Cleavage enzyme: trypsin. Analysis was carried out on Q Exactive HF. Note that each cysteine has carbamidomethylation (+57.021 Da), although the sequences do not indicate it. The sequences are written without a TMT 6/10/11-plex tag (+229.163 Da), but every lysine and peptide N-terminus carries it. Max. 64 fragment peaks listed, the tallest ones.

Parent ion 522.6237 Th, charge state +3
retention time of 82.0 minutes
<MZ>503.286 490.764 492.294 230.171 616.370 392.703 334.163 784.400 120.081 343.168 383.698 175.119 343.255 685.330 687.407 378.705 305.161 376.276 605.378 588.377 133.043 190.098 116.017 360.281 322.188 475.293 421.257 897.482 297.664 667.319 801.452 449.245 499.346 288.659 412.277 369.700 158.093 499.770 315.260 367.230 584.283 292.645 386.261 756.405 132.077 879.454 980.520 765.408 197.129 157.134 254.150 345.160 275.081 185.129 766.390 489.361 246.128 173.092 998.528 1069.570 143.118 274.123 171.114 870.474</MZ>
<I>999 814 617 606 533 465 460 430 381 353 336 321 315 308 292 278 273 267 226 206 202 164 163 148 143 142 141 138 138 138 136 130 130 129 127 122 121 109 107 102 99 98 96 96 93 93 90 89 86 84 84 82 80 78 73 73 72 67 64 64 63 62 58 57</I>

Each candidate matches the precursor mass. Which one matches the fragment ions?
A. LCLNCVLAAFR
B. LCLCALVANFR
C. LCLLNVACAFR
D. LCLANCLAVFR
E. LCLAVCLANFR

D - LCLANCLAVFR. Matched b and y ions: 5 for A, 5 for B, 5 for C, 12 for D and 7 for E.

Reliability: very strong, 99%
Interpreted peaks: 503.29 b2, 492.29 y4, 230.17 cleaved tag, 616.37 b3, 120.08 imm(F), 175.12 y1, 343.26 b1, 687.41 b4, 305.16 y2-NH3, 605.38 y5, 588.38 a3, 133.04 imm(C(cam)), 322.19 y2, 475.29 a2, 421.26 y3, 801.45 b5, 158.09 y1-NH3, 315.26 a1, 879.45 y7, 765.41 y6, 345.16 int CLA